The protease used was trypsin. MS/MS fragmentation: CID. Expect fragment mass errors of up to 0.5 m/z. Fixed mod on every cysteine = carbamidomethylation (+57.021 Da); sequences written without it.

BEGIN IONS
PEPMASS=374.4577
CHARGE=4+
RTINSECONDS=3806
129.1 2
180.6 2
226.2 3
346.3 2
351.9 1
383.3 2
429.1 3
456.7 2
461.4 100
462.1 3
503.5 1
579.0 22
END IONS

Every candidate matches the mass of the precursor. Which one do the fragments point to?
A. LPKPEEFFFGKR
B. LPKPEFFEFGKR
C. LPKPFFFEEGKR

Answer: C

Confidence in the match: secure
Peak assignments: y11^3 = 461.4, y9^2 = 579.0, y10^3 = 429.1, y7^2 = 456.7, y6^2 = 383.3